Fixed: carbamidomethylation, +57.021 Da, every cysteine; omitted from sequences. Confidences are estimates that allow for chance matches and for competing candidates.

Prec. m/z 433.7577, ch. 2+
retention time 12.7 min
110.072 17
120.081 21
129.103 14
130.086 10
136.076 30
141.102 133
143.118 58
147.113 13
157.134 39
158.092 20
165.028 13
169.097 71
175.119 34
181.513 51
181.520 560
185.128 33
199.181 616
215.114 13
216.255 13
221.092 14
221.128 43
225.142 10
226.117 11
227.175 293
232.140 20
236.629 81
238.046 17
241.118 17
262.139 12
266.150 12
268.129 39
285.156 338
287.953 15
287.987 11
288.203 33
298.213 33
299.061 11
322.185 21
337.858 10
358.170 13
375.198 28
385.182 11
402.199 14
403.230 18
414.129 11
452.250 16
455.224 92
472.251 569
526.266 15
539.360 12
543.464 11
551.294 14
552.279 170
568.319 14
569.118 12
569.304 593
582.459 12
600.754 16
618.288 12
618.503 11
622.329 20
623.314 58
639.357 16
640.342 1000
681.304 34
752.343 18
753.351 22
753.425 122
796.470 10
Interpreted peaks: 375.198 y3 | 472.251 y4 | 236.629 y4^2+ | 569.304 y5 | 285.156 y5^2+ | 640.342 y6 | 753.425 y7 | 227.175 b2 | 298.213 b3 | 358.170 y3-17 | 455.224 y4-17 | 551.294 y5-18 | 552.279 y5-17 | 622.329 y6-18 | 623.314 y6-17 | 199.181 a2 | 141.102 internal AP-28 | 157.134 internal IA-28 | 169.097 internal AP | 185.128 internal IA | 266.150 internal APP
Likeliest peptide: IIAPPERA, 0.99
Calculated mass: 865.5022 Da
Error: -1.5 ppm
Matched intensity: 75%
Bonds covered: 5 of 7
Cleavage: one end was not made by the enzyme
Order not shown by the fragments: E6-A8

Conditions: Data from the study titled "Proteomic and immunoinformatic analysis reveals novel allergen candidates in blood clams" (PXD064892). Enzyme used for proteolysis: trypsin. The instrument used was Orbitrap Exploris 240.